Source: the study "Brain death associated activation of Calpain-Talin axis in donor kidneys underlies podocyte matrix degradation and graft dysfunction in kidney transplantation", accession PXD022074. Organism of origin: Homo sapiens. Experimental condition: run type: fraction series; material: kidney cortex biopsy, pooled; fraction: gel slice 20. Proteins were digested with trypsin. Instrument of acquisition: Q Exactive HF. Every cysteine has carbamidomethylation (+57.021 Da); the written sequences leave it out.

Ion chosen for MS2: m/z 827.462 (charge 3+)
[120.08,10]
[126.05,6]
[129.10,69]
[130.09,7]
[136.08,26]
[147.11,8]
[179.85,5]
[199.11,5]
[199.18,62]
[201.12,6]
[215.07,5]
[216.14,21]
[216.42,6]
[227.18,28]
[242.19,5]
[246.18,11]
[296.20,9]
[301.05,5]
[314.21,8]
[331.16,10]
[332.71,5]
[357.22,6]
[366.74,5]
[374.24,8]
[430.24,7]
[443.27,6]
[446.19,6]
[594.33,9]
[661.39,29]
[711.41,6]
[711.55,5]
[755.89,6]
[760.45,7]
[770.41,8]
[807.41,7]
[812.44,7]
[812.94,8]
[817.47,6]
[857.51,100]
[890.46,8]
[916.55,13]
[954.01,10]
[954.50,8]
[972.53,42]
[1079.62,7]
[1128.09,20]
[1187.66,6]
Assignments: {"147.11": "y1 +K", "246.18": "y2 +V", "374.24": "y3 +Q", "661.39": "y6 +SSL", "760.45": "y7 +V", "857.51": "y8 +P", "972.53": "y9 +D", "1187.66": "y11 +SK", "594.33": "y11++", "227.18": "b2 +LL", "314.21": "b3 +S", "817.47": "b7", "916.55": "b8 +V", "1079.62": "b9 +Y", "812.44": "b14++", "954.01": "b17++ +PVS", "129.10": "y1-H2O", "130.09": "y1-NH3", "296.20": "b3-H2O", "443.27": "b4-H2O", "199.18": "a2", "216.14": "int(SK)", "242.19": "int(LK)", "331.16": "int(DSK)", "446.19": "int(DSKD)", "120.08": "imm. F", "136.08": "imm. Y", "812.94": "b14++ isotope"}
Top candidate: LLSFLKDVYVDSKDPVSSLQVK, very strong
Modifications: none; Theoretical neutral mass: 2479.3574 Da; Backbone bonds with an ion: 14 of 21; Measured neutral mass: 2479.364 Da; Order not shown by the fragments: F4-D7, V10-D11, S12-K13, S18-L19